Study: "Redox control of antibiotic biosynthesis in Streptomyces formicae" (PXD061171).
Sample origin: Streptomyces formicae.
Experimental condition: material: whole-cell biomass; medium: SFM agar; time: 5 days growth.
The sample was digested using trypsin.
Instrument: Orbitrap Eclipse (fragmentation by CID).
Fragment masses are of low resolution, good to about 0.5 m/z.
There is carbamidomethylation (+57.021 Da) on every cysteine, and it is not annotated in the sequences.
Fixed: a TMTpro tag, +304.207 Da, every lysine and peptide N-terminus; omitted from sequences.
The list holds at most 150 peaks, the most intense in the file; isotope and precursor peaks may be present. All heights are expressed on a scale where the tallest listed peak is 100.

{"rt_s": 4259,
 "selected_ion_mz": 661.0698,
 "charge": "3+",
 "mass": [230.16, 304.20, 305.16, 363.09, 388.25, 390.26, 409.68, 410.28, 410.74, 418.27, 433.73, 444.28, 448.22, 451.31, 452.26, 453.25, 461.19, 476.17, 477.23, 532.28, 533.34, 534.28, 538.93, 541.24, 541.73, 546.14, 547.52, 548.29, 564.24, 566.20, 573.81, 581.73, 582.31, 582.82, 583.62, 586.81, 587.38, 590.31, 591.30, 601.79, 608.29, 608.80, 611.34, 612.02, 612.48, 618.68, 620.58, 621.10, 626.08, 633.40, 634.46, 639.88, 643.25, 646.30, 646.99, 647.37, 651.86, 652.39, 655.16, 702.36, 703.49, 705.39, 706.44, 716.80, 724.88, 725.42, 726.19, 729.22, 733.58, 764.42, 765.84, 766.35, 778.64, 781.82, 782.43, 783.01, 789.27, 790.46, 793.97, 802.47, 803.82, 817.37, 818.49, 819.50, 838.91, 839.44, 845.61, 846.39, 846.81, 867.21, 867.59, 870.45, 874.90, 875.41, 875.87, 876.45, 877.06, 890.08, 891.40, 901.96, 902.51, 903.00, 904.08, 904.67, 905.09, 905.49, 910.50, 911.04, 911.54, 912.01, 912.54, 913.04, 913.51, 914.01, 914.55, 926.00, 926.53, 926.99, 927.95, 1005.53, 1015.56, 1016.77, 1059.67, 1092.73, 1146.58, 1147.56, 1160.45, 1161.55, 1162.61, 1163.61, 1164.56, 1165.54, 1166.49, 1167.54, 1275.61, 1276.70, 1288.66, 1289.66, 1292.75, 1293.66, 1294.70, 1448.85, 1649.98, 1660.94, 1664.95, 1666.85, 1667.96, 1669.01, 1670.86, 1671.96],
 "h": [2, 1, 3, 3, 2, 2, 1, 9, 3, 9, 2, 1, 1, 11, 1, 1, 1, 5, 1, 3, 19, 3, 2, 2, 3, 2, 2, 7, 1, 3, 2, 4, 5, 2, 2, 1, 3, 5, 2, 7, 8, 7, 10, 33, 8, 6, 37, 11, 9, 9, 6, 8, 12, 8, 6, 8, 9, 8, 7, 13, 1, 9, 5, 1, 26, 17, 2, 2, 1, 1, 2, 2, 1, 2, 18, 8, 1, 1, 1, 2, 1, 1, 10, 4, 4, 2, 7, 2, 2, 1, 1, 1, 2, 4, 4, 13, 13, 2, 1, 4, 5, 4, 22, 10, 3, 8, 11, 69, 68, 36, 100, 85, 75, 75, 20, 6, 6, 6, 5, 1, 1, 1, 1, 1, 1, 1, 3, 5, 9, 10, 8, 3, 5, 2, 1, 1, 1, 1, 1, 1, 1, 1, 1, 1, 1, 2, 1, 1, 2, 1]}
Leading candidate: IDTAISQEIVKR (confidence 0.90)
Modifications: only the fixed ones; Molecular formula: C75[13C]14H155N19[15N]4O26; Precursor error: +0.6 ppm; Backbone bonds with an ion: 7 of 11; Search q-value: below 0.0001; Protein match: Multifunctional 2-oxoglutarate metabolism enzyme (KY5_5413c, A0A291QFE9); Position in protein: 868-879; Observed mass: 1980.188 Da; Residues the ladder does not order: T3-A4, Q7-E8, I9-K11
Fragment assignments: a1 (390.26); b1 (418.27); b2 (533.34); b2 isotope (534.28); y6++ (538.93); b4 (705.39); y10++ (724.88); y11++ (782.43); b5 (818.49); b11++ (904.08); b8 (1162.61); y7 (1163.61); y7 isotope (1164.56)